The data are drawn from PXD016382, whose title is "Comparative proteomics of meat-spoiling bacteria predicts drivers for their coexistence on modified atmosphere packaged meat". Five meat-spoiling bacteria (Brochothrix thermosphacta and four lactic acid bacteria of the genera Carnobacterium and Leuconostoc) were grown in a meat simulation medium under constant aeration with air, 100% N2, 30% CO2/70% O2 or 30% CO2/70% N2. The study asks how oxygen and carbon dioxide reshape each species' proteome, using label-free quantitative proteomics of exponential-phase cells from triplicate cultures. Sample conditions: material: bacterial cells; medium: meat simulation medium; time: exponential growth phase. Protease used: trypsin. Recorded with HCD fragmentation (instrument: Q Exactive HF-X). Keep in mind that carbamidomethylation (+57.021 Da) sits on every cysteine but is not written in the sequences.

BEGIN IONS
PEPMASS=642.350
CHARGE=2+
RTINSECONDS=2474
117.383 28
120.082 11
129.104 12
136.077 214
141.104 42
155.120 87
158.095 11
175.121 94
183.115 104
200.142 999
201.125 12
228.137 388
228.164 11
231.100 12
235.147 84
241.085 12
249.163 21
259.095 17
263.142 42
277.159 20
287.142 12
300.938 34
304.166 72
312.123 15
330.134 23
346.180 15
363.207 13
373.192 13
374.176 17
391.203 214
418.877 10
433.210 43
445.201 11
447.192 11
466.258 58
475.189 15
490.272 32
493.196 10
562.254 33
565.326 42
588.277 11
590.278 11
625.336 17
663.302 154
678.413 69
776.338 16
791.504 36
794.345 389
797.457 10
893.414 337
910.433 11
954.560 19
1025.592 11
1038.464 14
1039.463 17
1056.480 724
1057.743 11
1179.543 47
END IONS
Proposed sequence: EEAYILVGPHR
Reliability: 90%
PTMs: none | Molecular formula: C58H90N16O17 | Monoisotopic mass: 1282.6670 Da | Matched intensity: 14% | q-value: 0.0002 | Organism: Carnobacterium maltaromaticum | Neutral mass: 1282.685 Da | Residues the ladder does not order: G8-H10
Identified fragments: 136.077 is imm(Y), 158.095 is y1-NH3, 175.121 is y1, 231.100 is a2, 241.085 is b2-H2O, 259.095 is b2, 312.123 is b3-H2O, 330.134 is b3, 466.258 is y4, 475.189 is b4-H2O, 493.196 is b4, 565.326 is y5, 588.277 is b5-H2O, 678.413 is y6, 791.504 is y7, 954.560 is y8, 1025.592 is y9
Looks chimeric with: NIYVMTEEER [z=2] - 228.137 is b2, 304.166 is y2, 391.203 is b3, 433.210 is y3, 490.272 is b4, 562.254 is y4, 663.302 is y5, 794.345 is y6, 893.414 is y7, 1056.480 is y8